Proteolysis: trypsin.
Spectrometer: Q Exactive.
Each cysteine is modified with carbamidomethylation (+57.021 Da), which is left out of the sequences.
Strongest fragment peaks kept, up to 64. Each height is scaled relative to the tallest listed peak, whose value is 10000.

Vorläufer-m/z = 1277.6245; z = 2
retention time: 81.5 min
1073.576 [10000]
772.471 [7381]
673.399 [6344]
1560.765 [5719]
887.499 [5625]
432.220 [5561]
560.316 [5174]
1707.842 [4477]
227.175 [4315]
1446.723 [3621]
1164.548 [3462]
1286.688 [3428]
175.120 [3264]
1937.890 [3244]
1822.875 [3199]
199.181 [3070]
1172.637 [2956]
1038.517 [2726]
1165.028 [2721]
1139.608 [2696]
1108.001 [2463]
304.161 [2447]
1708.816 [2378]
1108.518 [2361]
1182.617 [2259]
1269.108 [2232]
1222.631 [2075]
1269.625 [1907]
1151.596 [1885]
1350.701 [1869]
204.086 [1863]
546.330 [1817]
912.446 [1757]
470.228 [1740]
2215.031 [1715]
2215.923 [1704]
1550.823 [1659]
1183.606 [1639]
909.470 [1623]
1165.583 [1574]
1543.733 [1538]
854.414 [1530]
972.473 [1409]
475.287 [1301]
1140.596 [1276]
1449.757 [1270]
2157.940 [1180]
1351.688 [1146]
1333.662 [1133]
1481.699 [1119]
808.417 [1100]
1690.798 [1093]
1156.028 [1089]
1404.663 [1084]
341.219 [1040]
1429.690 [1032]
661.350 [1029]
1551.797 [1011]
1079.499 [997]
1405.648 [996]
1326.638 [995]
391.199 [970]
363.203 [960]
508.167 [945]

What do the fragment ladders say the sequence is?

The neutral mass of the precursor (m/z 1277.6245, 2+) is 2553.234 Da.

The y ions, taken from the C-terminus, build up from water plus a proton (19.018):
y1 175.120: +156.102 = R
y2 304.161: +129.041 = E
y3 432.220: +128.059 = Q
y4 560.316: +128.096 = K
y5 673.399: +113.083 = L/I
y6 772.471: +99.072 = V
y7 887.499: +115.028 = D
y8 1073.576: +186.077 = W
y9 1172.637: +99.061 = V
y10 1286.688: +114.051 = N
y11 1446.723: +160.035 = C(+57.02)
y12 1560.765: +114.042 = N
y13 1707.842: +147.077 = F
y14 1822.875: +115.033 = D
y15 1937.890: +115.015 = D
MH+ - last y ion: 616.35 = a stretch of undetermined residues

b series, N-terminal end first, starting from the mass of a proton (1.007):
b2 227.175: +226.168 = maybe L/I + L/I
b ion 1108.518: +881.343 = a stretch of undetermined residues

From b 227.175, y 1937.890 and the neutral mass: 390.18 = a stretch of undetermined residues

From these steps alone: <gap 226.168><gap 390.18>DDFNCNVWDVLKQER. Mass does not tell L from I, so L stands for either.

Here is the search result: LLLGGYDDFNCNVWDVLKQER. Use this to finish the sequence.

226.168: LL, 226.168 by calculation
390.18: LGGY, 390.190 by calculation
The whole peptide comes to 2553.232 Da, against 2553.234 measured.

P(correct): 0.99
Fragment assignments:
y1	175.12
y2	304.16
y3	432.22
y4	560.32
y5	673.40
y6	772.47
y7	887.50
y8	1073.58
y9	1172.64
y10	1286.69
y11	1446.72
y12	1560.77
y13	1707.84
y13++	854.41
y14	1822.88
y15	1937.89
y17	2157.94
y17++	1079.50
y18	2215.03
y18++	1108.00
y19++	1164.55
b2	227.18
b10	1108.52
b13	1481.70
y11-NH3	1429.69
y12-NH3	1543.73
y13-NH3	1690.80
y19-NH3++	1156.03
a2	199.18
prec-NH3++	1269.11
int(LLGG)	341.22
int(LGGY)	391.20